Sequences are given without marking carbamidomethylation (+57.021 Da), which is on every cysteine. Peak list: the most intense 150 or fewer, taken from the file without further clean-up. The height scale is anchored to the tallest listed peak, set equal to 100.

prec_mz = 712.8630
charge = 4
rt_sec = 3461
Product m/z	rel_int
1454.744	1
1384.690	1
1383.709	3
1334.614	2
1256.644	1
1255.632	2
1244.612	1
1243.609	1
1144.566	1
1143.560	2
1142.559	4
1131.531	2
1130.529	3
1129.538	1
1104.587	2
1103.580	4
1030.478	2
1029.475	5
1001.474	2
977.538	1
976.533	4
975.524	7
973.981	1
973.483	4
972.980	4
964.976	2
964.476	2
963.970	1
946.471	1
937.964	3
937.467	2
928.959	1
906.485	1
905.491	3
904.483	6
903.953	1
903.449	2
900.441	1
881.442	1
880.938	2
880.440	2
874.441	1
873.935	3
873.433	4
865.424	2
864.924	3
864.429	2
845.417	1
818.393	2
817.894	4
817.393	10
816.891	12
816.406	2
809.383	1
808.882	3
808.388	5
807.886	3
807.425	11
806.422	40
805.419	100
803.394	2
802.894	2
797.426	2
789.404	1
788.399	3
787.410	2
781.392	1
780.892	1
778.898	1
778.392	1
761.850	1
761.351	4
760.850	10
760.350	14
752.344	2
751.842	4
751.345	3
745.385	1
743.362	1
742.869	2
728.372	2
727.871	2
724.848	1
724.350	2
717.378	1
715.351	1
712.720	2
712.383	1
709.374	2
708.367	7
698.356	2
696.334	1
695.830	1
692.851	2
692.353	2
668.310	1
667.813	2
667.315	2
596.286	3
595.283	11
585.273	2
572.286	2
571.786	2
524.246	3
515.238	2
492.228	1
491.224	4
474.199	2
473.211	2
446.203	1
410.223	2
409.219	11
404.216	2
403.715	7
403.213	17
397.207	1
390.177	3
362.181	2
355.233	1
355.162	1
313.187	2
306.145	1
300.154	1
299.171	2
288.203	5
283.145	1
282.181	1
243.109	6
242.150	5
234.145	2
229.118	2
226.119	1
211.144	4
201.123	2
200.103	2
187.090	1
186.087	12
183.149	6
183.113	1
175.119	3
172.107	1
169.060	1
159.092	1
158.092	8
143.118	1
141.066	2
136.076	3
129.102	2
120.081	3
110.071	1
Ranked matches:
1. NAGFTPQERQGFGELLQAVPLADSFR, confident, 99%
Chemical formula: C127H194N36O39
Monoisotopic mass: 2847.4304 Da
From protein: DNA repair nuclease/redox regulator APEX1 (APEX1, P27695)
Species: Homo sapiens
Precursor neutral mass: 2847.423 Da
Stretches of unproven order: N1-A2, P6-R9, G11-F12, S24-F25
Peak annotations:
  120.081 imm(F)
  158.092 a2
  169.060 b2-NH3
  172.107 internal-QA-CO
  175.119 y1
  183.149 internal-PL-CO
  186.087 b2
  187.090 b2 iso1
  200.103 internal-QA
  211.144 internal-PL
  226.119 internal-PQ
  242.150 internal-LQ
  243.109 b3
  282.181 internal-PLA
  299.171 internal-QAV
  300.154 internal-GEL
  306.145 internal-GFT
  313.187 internal-LQA
  355.162 internal-PQE
  355.233 internal-LLQ
  362.181 a4
  390.177 b4
  397.207 internal-PLAD
  403.213 y7++
  403.715 y7++ iso1
  404.216 y7++ iso2
  409.219 y3
  410.223 y3 iso1
  473.211 b5-H2O
  474.199 b5-NH3
  491.224 b5
  492.228 b5 iso1
  524.246 y4
  585.273 b11-NH3++
  595.283 y5
  596.286 y5 iso1
  667.315 b12++
  667.813 b12++ iso1
  668.310 b12++ iso2
  695.830 b13++
  696.334 b13++ iso1
  708.367 y6
  709.374 y6 iso1
  751.345 b14-H2O++
  751.842 b14-NH3++
  752.344 b14-NH3++ iso1
  760.350 b14++
  760.850 b14++ iso1
  761.351 b14++ iso2
  761.850 b14++ iso3
  787.410 y7-H2O
  788.399 y7-NH3
  789.404 y7-NH3 iso1
  805.419 y7
  806.422 y7 iso1
  807.425 y7 iso2
  807.886 b15-H2O++
  808.388 b15-H2O++ iso1
  816.891 b15++
  817.393 b15++ iso1
  817.894 b15++ iso2
  818.393 b15++ iso3
  864.429 b16-H2O++
  864.924 b16-NH3++
  865.424 b16-NH3++ iso1
  873.433 b16++
  873.935 b16++ iso1
  874.441 b16++ iso2
  904.483 y8
  905.491 y8 iso1
  937.467 b17++
  937.964 b17++ iso1
  963.970 b18-H2O++
  964.476 b18-NH3++
  964.976 b18-NH3++ iso1
  972.980 b18++
  973.483 a9
  975.524 y9
  976.533 y9 iso1
  977.538 y9 iso2
  1001.474 b9
  1103.580 y10
  1104.587 y10 iso1
  1129.538 b10

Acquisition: The sample under study is from Homo sapiens. The peptides come from proteins digested with trypsin. How were the ions fragmented? By HCD.